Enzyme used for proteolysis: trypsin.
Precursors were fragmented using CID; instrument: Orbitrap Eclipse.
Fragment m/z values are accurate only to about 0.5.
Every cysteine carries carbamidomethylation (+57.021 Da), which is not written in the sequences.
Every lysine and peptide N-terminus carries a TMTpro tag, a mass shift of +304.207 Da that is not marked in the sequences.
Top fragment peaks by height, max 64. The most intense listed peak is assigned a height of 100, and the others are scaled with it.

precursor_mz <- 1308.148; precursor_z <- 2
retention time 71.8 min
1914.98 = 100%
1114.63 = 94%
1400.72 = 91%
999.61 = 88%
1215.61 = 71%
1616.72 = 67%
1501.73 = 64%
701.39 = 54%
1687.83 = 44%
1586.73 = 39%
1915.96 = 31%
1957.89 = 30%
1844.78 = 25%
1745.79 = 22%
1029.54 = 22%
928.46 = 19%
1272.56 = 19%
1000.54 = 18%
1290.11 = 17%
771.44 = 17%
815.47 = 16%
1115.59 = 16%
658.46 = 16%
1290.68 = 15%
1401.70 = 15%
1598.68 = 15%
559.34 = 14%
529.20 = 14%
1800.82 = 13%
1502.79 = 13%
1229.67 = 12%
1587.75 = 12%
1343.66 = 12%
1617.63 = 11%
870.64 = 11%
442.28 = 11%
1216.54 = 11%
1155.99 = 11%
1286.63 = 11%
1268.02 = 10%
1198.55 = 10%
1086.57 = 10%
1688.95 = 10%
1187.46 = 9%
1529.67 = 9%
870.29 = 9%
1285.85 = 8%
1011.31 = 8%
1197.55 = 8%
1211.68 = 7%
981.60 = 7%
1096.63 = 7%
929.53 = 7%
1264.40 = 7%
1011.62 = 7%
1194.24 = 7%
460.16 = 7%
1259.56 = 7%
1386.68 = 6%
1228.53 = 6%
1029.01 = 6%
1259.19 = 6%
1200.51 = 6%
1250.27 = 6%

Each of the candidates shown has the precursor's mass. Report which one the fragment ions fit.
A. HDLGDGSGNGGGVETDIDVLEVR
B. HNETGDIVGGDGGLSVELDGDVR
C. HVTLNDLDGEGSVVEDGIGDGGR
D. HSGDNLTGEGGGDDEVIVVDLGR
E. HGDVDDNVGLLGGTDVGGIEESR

D (HSGDNLTGEGGGDDEVIVVDLGR). b and y ions matched in the spectrum: 6 for A, 2 for B, 3 for C, 32 for D and 3 for E.

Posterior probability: 99%
Assigned peaks: 460.16 y(4); 559.34 y(5); 658.46 y(6); 771.44 y(7); 870.64 y(8); 999.61 y(9); 1114.63 y(10); 1229.67 y(11); 1286.63 y(12); 1343.66 y(13); 1400.72 y(14); 1529.67 y(15); 1586.73 y(16); 1687.83 y(17); 1800.82 y(18); 1914.98 y(19); 442.28 b(1); 529.20 b(2); 701.39 b(4); 815.47 b(5); 928.46 b(6); 1029.54 b(7); 1086.57 b(8); 1215.61 b(9); 1272.56 b(10); 1386.68 b(12); 1501.73 b(13); 1616.72 b(14); 1745.79 b(15); 1844.78 b(16); 1957.89 b(17); 1029.01 b(18)^2; 981.60 y(9)-H2O; 1096.63 y(10)-H2O; 1211.68 y(11)-H2O; 1011.62 b(7)-H2O; 1197.55 b(9)-H2O; 1198.55 b(9)-NH3; 1598.68 b(14)-H2O; 929.53 b(6) M+1; 1000.54 y(9) M+1; 1115.59 y(10) M+1; 1216.54 b(9) M+1; 1401.70 y(14) M+1; 1502.79 b(13) M+1; 1587.75 y(16) M+1; 1617.63 b(14) M+1; 1688.95 y(17) M+1; 1915.96 y(19) M+1